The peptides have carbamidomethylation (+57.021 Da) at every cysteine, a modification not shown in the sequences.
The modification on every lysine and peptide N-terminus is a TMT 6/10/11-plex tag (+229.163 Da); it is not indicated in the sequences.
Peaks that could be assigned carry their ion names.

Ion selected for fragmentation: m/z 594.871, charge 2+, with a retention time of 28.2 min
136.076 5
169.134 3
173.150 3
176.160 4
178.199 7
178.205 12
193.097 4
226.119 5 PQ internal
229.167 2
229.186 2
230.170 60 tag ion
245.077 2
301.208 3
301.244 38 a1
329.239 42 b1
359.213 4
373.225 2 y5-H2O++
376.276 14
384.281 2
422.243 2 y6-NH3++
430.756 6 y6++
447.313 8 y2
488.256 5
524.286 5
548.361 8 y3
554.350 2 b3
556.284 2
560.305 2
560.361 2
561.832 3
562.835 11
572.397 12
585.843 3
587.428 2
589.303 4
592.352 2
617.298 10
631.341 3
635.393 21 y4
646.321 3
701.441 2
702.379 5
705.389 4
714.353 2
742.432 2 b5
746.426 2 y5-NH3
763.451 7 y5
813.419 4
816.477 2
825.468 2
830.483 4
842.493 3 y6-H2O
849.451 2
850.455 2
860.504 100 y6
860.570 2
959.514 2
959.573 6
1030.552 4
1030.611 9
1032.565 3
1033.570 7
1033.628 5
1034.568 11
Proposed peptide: VPQSTKA (prob. 0.95)
Modifications: only the fixed ones
Chemical formula: C47[13C]8H95N11[15N]2O15
Calculated monoisotopic mass: 1187.7280 Da
Explained intensity: 59%
Backbone bonds with an ion: 5 of 6
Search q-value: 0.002
Source protein: Methylmalonate-semialdehyde/malonate-semialdehyde dehydrogenase [acylating], mitochondrial (Aldh6a1, Q9EQ20)
Location: 71-77
Measured neutral mass: 1187.727 Da
Cleavage: one end was not made by the enzyme
Order not fixed by the main ion series: K6-A7

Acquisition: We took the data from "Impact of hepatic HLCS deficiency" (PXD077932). Sample origin: Mus musculus. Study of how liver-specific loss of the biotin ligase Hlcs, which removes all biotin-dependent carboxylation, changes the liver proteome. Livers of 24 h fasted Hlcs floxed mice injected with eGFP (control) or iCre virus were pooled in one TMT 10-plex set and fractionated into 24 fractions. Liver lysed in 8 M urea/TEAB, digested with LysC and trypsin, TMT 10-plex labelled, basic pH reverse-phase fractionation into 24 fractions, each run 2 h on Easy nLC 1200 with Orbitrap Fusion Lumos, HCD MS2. The peptides result from digestion with trypsin. Note that the data were acquired on Orbitrap Fusion Lumos with HCD fragmentation.